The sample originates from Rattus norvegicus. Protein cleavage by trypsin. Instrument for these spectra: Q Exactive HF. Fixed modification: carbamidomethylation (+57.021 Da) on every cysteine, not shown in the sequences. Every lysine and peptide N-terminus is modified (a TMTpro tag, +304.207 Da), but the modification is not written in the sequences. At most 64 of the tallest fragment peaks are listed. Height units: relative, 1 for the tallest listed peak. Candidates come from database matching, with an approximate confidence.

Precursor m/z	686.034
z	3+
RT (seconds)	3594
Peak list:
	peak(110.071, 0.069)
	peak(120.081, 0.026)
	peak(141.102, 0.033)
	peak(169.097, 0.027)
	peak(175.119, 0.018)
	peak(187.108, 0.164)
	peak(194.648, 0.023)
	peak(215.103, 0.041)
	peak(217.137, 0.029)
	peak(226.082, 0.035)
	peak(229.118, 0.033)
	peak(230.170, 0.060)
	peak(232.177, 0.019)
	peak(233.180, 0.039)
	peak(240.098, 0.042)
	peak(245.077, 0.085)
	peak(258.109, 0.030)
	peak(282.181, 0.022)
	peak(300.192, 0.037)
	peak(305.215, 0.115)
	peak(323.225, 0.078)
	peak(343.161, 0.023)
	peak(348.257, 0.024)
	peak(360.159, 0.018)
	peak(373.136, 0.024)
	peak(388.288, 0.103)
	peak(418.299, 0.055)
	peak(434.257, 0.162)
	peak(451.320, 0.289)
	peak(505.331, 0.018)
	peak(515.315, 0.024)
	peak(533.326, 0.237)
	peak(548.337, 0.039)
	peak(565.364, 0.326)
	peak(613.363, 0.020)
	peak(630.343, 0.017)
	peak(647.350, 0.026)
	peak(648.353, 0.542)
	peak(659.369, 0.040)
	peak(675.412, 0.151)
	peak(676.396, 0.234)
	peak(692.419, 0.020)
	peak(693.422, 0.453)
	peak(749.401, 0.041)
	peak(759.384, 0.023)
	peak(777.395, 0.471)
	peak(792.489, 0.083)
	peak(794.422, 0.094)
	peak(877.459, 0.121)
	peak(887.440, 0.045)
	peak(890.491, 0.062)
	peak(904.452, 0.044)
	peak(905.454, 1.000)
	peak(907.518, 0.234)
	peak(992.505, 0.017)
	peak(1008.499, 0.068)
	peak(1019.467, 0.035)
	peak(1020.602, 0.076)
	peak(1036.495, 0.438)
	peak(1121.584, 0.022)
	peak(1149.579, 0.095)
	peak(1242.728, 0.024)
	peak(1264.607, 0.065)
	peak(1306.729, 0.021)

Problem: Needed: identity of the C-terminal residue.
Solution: That is lysine (K).

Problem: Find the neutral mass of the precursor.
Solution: Using (m/z − 1.00728) × 3, the mass is 2055.080 Da.

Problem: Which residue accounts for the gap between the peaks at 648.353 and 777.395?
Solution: For a gap of 129.042, the match is glutamate (E), with residue mass 129.043.

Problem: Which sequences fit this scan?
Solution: EVDEQMLN(deam)VQNK (prob. 99%)

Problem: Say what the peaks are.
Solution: 451.320: y1, 565.364: y2, 693.422: y3, 792.489: y4, 907.518: y5, 1020.602: y6, 434.257: b1, 533.326: b2, 648.353: b3, 777.395: b4, 905.454: b5, 1036.495: b6, 1149.579: b7, 1264.607: b8, 548.337: y2-NH3, 675.412: y3-H2O, 676.396: y3-NH3, 890.491: y5-NH3, 515.315: b2-H2O, 630.343: b3-H2O, 759.384: b4-H2O, 887.440: b5-H2O, 1019.467: b6-NH3, 505.331: a2, 749.401: a4, 877.459: a5, 1008.499: a6, 1121.584: a7, 187.108: internal VD-CO, 215.103: internal VD, 229.118: internal LN(deam), 240.098: internal EQ-H2O, 245.077: internal DE, 258.109: internal EQ, 343.161: internal N(deam)VQ, 360.159: internal MLN(deam), 373.136: internal DEQ, 305.215: whole tag

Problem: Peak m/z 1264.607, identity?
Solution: The peak at m/z 1264.607 is b8: the first 8 residues (EVDEQMLN), charge 1+.